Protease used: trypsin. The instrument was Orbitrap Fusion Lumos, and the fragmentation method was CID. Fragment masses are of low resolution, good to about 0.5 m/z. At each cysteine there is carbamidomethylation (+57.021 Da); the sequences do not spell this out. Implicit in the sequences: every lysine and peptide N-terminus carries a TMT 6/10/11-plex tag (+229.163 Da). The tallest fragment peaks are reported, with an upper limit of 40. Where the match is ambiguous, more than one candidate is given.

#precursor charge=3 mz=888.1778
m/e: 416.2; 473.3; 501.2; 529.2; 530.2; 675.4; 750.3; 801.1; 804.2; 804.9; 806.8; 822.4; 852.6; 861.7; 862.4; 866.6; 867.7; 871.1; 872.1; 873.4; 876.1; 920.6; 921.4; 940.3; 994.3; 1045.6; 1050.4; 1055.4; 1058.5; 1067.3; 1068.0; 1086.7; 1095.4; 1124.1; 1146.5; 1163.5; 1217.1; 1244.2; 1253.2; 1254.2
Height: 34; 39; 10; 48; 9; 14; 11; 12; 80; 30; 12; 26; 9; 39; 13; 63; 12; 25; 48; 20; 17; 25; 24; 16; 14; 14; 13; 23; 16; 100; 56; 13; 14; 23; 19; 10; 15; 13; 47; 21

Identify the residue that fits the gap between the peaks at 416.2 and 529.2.
Measured gap 113.0 versus residue mass 113.1: a match to leucine or isoleucine (L/I).

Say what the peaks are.
416.2 b1 | 473.3 y2 | 501.2 a2 | 529.2 b2 | 530.2 b2 13C | 675.4 y4 | 750.3 b10^2 | 804.2 y10^2 | 806.8 b11^2 | 822.4 y5 | 861.7 y11^2 | 940.3 b7 | 994.3 b14^2 | 1050.4 y7 | 1055.4 b8 | 1058.5 y16-H2O^2 | 1067.3 y16^2 | 1086.7 b16-H2O^2 | 1095.4 b16^2 | 1124.1 y17^2 | 1146.5 y8-NH3 | 1163.5 y8

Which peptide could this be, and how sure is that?
- WIPGAADDSKLEVFTTPK (0.99)

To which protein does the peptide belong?
Protein ELYS (AHCTF1, Q8WYP5), residues 1242 to 1259.

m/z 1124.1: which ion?
mz=1124.1; ion=y17^2; description=the last 17 residues (IPGAADDSKLEVFTTPK), charge 2+

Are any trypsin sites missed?
After K10; 1 in total.

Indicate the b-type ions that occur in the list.
b1, b2, b7, b8, b10, b11, b14 and b16.